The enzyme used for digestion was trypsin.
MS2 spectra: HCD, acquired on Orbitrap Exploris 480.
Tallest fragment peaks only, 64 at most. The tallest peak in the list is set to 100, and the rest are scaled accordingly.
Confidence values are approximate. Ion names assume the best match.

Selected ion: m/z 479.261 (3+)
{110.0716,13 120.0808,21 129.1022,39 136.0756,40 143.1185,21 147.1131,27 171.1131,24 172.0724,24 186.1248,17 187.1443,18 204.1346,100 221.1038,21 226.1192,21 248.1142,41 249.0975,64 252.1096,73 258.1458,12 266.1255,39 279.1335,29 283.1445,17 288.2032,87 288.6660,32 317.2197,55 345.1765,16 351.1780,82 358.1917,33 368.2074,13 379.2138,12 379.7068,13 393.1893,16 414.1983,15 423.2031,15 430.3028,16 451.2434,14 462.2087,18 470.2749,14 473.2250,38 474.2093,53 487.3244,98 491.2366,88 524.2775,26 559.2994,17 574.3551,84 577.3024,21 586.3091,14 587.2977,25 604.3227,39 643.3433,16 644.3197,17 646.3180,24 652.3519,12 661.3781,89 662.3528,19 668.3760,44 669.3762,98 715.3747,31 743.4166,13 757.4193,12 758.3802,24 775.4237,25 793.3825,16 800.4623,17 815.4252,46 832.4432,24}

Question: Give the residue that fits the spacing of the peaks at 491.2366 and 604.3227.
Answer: It works out to 113.0861, which fits leucine or isoleucine (L/I) (residue mass 113.0841).

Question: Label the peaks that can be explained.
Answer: 110.0716 = immonium H, 129.1022 = y1-H2O, 143.1185 = internal GL-CO, 147.1131 = y1, 171.1131 = internal GL, 172.0724 = internal GN, 186.1248 = y2-H2O, 204.1346 = y2, 226.1192 = internal PAG, 248.1142 = b2-H2O, 249.0975 = b2-NH3, 258.1458 = internal SGL, 266.1255 = b2, 317.2197 = y3, 345.1765 = internal SSGL, 379.2138 = y8-H2O^2+, 379.7068 = y8-NH3^2+, 423.2031 = b9-NH3^2+, 430.3028 = y4, 473.2250 = b5-H2O, 474.2093 = b5-NH3, 487.3244 = y5, 491.2366 = b5, 574.3551 = y6, 586.3091 = b6-H2O, 587.2977 = b6-NH3, 604.3227 = b6, 644.3197 = b7-NH3, 757.4193 = y8-H2O, 775.4237 = y8, 815.4252 = y9-NH3, 832.4432 = y9

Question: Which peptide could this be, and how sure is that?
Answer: QHPAGLGNSSGLIGK
Est. probability: 0.99

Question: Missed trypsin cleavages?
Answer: None present.